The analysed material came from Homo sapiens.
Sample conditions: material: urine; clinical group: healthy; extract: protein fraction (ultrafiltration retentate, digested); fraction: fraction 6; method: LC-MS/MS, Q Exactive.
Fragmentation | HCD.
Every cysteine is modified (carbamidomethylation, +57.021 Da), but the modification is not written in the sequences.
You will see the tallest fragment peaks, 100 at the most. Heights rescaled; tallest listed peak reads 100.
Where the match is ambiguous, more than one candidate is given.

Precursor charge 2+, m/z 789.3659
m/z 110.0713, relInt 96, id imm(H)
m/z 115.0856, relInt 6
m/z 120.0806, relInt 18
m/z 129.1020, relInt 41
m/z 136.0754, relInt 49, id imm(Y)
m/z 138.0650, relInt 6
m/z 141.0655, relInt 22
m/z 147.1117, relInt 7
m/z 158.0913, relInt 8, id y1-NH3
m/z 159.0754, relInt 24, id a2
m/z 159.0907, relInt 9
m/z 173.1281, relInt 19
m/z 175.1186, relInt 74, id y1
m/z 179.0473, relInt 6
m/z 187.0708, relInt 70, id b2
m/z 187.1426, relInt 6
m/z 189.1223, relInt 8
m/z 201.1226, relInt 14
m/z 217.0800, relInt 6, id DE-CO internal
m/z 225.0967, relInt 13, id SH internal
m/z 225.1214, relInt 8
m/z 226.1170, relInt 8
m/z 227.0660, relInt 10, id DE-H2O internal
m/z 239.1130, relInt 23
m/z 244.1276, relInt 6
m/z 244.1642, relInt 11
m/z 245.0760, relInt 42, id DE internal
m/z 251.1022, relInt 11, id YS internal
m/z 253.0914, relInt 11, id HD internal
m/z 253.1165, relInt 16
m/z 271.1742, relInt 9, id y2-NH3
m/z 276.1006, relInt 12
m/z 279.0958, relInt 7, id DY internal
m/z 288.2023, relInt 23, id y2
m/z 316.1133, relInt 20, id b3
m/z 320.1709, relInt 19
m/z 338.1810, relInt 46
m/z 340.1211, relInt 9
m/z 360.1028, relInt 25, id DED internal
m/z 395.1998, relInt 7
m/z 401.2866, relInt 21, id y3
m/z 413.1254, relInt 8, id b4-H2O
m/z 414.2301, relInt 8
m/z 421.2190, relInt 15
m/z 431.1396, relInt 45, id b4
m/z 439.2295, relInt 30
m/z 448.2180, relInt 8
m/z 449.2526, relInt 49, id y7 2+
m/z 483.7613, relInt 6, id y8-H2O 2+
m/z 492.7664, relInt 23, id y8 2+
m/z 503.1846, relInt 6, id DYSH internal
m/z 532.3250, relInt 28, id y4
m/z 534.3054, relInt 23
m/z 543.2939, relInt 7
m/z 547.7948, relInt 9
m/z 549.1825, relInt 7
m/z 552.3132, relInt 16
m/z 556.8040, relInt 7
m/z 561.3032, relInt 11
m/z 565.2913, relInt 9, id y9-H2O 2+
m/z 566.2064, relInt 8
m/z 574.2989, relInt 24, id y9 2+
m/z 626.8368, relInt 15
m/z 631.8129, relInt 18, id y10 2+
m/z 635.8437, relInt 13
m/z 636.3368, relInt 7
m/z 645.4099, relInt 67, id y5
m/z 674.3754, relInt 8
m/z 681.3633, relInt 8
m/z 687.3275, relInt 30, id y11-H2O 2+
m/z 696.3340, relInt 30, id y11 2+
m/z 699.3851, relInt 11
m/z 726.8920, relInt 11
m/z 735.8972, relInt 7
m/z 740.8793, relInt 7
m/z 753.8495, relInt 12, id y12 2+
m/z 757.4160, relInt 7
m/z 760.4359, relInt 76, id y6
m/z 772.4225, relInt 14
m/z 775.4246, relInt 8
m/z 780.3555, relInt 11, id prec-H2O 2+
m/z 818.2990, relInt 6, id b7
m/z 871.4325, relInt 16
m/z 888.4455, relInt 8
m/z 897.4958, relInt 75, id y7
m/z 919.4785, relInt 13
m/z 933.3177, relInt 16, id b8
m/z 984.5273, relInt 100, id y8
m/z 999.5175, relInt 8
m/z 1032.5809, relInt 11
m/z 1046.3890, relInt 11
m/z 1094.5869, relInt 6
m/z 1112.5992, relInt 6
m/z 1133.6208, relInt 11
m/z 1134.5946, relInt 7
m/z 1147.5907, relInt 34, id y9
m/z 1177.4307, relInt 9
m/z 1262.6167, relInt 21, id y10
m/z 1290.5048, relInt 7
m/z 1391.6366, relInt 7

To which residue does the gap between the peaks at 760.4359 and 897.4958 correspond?
Gap 137.0599: histidine (H), residue mass 137.0589.

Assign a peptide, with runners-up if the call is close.
ADEDYSHDLMLLR (almost certain)